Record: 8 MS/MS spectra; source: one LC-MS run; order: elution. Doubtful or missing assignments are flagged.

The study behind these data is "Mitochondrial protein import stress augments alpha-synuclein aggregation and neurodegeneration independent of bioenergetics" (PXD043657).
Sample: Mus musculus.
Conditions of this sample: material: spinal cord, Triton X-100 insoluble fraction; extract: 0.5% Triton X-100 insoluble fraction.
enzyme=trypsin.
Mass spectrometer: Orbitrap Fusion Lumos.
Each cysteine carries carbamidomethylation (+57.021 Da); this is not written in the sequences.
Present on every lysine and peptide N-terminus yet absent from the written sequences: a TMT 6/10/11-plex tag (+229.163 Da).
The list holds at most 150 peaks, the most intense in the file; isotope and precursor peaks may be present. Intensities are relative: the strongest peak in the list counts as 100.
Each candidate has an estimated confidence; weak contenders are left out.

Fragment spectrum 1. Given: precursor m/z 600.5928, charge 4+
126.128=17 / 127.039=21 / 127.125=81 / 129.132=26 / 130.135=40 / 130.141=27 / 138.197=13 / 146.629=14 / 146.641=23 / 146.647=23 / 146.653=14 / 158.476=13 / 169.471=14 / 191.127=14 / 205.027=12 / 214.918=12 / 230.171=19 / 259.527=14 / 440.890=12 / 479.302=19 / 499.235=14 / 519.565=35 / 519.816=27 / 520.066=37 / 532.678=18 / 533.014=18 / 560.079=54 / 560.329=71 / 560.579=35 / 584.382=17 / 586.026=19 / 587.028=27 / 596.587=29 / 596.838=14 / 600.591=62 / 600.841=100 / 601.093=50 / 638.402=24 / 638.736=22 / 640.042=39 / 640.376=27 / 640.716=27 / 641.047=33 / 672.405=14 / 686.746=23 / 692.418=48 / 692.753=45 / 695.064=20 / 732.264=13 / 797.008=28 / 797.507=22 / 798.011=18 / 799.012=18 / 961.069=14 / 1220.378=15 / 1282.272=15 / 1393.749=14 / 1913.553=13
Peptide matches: no peptide assigned

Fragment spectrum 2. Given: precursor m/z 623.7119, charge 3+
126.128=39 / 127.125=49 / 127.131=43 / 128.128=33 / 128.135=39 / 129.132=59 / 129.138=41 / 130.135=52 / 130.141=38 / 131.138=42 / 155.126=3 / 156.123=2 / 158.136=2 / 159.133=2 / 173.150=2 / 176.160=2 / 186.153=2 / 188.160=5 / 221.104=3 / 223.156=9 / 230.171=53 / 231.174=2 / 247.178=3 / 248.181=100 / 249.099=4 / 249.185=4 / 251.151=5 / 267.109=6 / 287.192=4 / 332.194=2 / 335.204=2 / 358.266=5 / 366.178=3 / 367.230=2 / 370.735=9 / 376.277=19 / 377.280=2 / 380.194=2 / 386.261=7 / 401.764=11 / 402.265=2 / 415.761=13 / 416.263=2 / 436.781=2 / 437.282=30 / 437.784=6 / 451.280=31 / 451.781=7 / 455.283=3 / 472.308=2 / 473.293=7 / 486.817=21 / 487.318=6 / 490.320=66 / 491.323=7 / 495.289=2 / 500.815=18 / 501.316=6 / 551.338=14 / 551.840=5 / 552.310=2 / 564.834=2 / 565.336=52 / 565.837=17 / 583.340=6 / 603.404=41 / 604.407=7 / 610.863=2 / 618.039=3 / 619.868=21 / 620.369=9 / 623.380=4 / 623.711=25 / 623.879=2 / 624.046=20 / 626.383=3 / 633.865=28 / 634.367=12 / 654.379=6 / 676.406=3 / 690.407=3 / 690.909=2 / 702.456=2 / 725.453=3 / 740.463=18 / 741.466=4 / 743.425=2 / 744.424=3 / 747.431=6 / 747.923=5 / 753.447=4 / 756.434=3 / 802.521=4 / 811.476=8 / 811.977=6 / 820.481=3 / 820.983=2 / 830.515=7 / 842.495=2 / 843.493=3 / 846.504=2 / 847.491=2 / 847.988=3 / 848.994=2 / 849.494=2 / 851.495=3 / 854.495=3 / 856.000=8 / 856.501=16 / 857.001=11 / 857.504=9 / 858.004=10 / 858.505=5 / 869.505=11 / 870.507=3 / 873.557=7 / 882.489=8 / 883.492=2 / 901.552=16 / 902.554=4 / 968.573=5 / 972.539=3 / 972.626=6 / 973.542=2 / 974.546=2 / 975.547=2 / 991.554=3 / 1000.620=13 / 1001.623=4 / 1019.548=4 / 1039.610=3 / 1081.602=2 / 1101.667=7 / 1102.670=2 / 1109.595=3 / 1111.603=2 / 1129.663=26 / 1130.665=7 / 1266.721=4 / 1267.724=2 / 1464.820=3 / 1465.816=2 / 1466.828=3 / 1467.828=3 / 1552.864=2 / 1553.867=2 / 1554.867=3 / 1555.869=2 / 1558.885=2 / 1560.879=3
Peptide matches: none found

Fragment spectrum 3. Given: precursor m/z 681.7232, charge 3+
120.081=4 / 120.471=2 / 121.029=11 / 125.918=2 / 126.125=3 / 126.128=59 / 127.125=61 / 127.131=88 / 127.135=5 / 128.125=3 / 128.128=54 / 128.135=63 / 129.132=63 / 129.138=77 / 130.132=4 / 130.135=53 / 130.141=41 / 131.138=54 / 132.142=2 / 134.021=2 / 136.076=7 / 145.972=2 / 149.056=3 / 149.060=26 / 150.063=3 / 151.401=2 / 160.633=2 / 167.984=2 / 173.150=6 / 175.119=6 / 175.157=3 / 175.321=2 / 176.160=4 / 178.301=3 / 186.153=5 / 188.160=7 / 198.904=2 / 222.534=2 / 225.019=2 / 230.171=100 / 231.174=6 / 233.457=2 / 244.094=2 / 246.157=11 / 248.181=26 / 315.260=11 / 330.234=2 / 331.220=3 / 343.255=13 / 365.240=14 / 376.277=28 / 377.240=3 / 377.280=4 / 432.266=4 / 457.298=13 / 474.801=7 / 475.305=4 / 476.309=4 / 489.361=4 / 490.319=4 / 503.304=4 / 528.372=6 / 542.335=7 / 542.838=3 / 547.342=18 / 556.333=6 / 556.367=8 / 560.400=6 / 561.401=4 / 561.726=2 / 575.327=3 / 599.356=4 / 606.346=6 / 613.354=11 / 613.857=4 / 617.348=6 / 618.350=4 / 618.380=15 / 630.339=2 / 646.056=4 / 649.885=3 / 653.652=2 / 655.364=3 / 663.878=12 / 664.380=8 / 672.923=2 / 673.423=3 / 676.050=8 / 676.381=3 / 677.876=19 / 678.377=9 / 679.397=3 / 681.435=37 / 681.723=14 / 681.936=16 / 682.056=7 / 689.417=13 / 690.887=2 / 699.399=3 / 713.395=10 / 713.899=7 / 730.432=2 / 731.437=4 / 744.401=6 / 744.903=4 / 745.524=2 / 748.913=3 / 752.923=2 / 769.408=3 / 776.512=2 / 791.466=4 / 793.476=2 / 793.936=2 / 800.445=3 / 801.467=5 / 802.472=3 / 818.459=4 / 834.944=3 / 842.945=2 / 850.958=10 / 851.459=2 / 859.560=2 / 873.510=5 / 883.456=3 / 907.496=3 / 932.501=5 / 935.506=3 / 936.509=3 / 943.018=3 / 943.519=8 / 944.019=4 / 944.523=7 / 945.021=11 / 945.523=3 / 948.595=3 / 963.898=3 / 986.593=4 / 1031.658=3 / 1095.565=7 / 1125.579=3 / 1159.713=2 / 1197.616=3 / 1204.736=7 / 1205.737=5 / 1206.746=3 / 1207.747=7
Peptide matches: unassigned

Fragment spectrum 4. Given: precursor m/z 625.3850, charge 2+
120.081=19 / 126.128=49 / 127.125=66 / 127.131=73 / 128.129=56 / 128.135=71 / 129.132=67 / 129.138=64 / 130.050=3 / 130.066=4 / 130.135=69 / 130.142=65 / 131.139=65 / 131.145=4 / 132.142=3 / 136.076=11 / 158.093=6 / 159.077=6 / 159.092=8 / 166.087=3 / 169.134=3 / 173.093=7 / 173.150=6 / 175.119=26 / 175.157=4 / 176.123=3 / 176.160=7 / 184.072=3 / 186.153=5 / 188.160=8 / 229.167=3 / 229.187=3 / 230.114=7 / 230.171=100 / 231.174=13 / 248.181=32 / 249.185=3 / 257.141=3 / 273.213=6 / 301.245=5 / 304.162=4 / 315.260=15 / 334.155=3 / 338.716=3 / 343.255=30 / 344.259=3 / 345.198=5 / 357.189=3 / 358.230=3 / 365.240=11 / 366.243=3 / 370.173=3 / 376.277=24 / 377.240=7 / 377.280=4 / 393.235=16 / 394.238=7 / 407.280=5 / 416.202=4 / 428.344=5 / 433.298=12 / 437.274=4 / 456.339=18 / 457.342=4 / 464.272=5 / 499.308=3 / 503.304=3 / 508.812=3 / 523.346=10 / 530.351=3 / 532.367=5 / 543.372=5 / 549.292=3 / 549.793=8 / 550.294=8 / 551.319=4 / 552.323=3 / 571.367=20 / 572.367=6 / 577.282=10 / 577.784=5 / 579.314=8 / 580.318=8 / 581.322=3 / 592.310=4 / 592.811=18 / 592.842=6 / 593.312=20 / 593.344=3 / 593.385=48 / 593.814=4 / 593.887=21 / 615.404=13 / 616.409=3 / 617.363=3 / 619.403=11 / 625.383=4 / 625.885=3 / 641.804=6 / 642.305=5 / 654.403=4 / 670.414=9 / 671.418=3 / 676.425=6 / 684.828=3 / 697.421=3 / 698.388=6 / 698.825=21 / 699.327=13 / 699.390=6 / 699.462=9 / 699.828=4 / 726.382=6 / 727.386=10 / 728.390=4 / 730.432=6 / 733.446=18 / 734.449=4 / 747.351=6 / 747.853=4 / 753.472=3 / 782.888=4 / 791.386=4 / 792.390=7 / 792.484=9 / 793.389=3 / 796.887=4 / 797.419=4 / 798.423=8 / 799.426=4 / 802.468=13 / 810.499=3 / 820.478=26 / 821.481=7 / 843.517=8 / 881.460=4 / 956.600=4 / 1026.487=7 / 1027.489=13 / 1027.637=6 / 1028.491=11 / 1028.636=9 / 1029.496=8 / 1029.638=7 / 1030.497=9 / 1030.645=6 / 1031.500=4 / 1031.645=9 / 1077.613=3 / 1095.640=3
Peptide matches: no peptide assigned

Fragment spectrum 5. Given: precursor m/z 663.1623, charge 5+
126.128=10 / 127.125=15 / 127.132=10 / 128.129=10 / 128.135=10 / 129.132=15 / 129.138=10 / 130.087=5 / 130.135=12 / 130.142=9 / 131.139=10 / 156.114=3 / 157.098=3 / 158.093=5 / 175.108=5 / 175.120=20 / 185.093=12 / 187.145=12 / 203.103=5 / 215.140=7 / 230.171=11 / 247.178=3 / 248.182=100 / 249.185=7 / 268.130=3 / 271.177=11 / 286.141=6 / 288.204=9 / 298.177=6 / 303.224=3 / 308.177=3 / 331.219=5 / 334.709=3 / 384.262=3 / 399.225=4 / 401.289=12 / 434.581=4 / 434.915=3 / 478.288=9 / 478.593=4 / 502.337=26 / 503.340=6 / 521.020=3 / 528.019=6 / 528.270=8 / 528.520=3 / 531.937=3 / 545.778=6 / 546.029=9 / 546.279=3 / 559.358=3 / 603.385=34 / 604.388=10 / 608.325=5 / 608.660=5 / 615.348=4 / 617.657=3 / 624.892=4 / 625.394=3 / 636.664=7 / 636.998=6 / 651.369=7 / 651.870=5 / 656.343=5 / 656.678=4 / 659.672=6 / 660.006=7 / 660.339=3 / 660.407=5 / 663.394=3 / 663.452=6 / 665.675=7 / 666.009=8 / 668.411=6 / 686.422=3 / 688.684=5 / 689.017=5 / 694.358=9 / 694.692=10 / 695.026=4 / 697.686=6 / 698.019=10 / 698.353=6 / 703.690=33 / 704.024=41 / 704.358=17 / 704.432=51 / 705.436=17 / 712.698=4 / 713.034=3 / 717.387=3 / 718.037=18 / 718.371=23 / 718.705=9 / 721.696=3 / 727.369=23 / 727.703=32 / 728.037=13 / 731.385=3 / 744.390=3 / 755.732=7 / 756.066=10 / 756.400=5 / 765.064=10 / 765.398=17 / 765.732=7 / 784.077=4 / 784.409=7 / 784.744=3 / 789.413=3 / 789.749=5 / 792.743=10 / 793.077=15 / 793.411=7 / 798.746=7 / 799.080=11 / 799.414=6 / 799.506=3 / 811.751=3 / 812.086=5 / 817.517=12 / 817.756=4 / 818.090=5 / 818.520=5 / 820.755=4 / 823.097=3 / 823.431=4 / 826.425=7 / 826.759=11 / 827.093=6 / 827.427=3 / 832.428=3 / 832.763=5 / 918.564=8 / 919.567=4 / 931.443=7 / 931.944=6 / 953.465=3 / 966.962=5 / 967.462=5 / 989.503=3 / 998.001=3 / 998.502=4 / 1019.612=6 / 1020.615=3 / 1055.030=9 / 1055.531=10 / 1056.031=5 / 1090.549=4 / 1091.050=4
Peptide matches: no reliable match

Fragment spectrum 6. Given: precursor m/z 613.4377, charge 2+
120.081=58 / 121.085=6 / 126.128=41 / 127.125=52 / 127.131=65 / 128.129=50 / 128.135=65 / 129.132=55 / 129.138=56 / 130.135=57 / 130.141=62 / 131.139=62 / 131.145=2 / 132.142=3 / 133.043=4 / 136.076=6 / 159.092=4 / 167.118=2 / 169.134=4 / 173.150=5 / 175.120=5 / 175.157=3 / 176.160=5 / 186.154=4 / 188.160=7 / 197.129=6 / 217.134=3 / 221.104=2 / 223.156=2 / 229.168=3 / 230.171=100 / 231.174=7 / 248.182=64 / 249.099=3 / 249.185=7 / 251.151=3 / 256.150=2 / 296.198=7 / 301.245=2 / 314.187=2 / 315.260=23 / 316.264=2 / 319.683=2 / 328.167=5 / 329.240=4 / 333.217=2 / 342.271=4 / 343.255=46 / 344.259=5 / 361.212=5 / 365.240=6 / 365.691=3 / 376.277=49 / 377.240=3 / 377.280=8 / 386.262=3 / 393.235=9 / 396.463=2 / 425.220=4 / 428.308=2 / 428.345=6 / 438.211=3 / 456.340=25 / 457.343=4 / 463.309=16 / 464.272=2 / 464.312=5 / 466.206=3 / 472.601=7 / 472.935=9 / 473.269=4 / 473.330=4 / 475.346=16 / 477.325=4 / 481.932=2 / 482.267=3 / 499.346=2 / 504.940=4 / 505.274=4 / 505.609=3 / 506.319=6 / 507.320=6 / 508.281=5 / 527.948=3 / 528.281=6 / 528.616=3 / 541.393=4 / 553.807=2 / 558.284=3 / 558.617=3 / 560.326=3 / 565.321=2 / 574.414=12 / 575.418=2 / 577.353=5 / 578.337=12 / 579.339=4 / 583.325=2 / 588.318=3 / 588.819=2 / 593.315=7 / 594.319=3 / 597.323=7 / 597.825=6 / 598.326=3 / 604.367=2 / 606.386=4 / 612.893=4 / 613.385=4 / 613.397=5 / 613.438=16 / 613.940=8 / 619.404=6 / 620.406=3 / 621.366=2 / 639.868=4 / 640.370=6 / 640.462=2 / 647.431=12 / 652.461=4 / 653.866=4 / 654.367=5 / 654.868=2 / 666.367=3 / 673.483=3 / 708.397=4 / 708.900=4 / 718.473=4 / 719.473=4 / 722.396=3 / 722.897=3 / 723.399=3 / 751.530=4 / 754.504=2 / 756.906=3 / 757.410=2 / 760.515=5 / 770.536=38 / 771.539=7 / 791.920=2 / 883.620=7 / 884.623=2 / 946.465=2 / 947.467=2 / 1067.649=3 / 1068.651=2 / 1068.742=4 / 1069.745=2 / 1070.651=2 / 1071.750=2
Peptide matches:
1. LLPVVVK: 60%
2. IIPVVVK: 30%
Fragment assignments under the best match: y1 at 376.277 | y2 at 475.346 | y3 at 574.414 | y4 at 673.483 | y5 at 770.536 | y6 at 883.620 | b1 at 343.255 | b2 at 456.340 | b4 at 652.461 | b5 at 751.530 | a1 at 315.260 | a2 at 428.345 | precursor 2+ at 613.438 | int. PVV at 296.198 | intact tag at 230.171 | tag reporter at 126.128 | tag reporter at 127.125 | tag reporter at 127.131 | tag reporter at 128.129 | tag reporter at 128.135 | tag reporter at 129.132 | tag reporter at 129.138 | tag reporter at 130.135 | tag reporter at 130.141 | tag reporter at 131.139 | tag reporter at 131.145 | tag reporter iso1 at 132.142 | intact tag iso1 at 231.174 | a1 iso1 at 316.264 | b1 iso1 at 344.259 | y1 iso1 at 377.280 | b2 iso1 at 457.343 | y3 iso1 at 575.418 | precursor 2+ iso1 at 613.940 | y5 iso1 at 771.539 | y6 iso1 at 884.623

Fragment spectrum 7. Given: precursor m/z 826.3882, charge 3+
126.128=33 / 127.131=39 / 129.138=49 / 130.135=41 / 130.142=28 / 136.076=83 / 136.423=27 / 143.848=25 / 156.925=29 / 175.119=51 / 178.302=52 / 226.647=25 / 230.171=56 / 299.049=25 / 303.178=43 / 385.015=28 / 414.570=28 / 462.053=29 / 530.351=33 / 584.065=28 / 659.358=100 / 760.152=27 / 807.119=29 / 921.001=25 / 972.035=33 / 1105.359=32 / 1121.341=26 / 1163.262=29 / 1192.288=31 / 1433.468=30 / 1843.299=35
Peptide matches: none found

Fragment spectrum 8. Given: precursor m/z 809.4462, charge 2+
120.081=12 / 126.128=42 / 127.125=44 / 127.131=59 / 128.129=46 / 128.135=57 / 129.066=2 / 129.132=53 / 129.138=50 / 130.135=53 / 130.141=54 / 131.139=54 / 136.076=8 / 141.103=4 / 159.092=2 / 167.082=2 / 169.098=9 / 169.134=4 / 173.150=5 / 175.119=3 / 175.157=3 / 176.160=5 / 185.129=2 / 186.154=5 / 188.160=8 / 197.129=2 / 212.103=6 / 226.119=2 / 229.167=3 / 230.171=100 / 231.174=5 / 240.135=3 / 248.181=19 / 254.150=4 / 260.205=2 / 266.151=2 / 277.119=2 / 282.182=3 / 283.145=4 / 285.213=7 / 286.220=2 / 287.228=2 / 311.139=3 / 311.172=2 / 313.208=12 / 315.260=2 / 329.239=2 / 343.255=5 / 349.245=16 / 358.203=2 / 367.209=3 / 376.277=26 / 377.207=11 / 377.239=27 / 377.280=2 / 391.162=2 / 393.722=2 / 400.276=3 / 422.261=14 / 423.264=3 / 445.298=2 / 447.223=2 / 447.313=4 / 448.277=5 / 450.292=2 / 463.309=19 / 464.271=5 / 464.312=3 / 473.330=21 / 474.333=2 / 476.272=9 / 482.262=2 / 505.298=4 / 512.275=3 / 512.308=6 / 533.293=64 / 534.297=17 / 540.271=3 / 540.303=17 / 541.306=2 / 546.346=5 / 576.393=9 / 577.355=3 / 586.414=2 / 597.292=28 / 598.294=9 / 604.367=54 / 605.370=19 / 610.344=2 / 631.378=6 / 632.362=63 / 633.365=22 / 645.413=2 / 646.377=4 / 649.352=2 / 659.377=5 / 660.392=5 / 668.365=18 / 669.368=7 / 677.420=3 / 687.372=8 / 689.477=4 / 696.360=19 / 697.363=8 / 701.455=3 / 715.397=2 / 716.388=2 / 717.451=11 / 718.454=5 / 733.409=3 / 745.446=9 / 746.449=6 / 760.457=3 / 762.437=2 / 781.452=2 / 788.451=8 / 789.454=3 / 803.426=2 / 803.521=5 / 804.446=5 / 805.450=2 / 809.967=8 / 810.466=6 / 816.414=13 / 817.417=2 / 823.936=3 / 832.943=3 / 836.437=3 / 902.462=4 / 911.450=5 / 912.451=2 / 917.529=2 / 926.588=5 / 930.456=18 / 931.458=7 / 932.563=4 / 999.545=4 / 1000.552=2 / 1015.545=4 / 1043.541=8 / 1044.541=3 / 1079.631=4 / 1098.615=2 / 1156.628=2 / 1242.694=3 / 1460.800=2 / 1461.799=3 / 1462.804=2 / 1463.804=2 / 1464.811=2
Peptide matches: no confident match
Several fragments fit a peptide of similar m/z: FYFENLLSK, 2+, precursor 809.97. Ions: y1 at 376.277 | y2 at 463.309 | b2 at 540.303 | y3 at 576.393 | b3 at 687.372 | y4 at 689.477 | y5 at 803.521 | b4 at 816.414 | b5 at 930.456 | y6 at 932.563 | b6 at 1043.541 | y7 at 1079.631 | b7 at 1156.628 | y8 at 1242.694